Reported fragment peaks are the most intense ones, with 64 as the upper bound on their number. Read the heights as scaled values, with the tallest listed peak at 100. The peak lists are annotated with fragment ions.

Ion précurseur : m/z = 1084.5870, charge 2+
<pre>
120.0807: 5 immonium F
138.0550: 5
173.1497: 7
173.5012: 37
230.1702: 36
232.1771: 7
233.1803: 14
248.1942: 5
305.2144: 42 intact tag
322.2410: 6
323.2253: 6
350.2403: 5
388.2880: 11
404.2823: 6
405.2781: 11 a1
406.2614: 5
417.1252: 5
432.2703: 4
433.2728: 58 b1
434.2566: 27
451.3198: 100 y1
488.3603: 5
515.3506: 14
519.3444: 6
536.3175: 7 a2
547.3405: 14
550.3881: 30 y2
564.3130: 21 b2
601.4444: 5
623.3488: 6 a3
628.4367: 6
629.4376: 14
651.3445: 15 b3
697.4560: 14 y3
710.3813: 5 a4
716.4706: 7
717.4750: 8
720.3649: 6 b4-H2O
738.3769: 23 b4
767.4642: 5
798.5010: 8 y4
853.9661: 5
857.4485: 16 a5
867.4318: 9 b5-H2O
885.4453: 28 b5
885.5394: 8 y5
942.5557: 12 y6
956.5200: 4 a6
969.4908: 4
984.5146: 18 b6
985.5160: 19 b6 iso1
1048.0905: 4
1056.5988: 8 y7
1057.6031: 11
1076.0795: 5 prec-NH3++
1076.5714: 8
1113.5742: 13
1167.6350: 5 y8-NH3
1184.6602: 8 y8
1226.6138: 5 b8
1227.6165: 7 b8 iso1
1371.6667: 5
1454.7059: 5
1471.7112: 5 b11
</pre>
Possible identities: {"(tmtpro)-QMSSFVQNGSTFVK(tmtpro)": "99%"}
Mass error: +0.1 ppm | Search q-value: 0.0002 | From protein: Glycogen debranching enzyme (Agl, A6HVA9) | Position in protein: 1025-1038 | Species: Rattus norvegicus | Order not fixed by the main ion series: none

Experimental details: The sample originates from Rattus norvegicus. Proteolysis: trypsin. Measured on Orbitrap Fusion (HCD).